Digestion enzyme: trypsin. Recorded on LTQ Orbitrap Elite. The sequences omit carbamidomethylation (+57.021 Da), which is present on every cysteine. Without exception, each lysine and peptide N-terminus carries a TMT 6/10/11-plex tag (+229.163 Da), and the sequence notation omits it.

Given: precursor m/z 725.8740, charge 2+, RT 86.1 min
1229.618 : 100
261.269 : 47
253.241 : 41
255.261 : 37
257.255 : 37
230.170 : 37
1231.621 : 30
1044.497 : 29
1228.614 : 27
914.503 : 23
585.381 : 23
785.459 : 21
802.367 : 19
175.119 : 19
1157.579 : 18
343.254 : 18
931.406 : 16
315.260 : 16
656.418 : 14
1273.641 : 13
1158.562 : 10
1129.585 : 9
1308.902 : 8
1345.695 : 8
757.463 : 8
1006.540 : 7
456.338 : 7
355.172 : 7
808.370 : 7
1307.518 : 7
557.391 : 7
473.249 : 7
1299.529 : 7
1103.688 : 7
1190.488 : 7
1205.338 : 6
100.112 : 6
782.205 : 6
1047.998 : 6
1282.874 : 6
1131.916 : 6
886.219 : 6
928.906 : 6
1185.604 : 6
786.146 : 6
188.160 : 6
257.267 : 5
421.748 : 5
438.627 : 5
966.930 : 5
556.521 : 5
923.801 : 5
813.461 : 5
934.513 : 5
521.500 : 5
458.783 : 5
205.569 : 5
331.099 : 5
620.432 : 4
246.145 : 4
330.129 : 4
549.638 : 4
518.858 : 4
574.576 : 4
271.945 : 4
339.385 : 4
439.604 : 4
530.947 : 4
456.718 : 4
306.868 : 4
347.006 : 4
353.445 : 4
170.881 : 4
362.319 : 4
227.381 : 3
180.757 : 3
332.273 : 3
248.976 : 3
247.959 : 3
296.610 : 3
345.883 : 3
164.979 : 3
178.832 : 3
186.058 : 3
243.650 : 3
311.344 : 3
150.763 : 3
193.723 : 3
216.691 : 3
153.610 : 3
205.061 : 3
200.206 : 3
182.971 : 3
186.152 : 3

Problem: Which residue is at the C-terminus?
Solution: R = arginine.

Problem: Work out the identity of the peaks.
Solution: 175.119 = y1 +R | 343.254 = b1 +L | 456.338 = b2 +L | 585.381 = b3 +E | 656.418 = b4 +A | 785.459 = b5 +E | 914.503 = b6 +E | 1129.585 = b8 +TN | 473.249 = y4-CH4SO | 802.367 = y7-CH4SO | 931.406 = y8-CH4SO | 1044.497 = y9-CH4SO | 315.260 = a1 | 557.391 = a3 | 757.463 = a5 | 230.170 = tag ion

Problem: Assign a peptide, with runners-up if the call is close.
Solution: LLEAEETNM[+15.9949]R (secure)

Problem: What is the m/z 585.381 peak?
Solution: m/z 585.381 is identified as b3, representing the first 3 residues (LLE), charge 1+.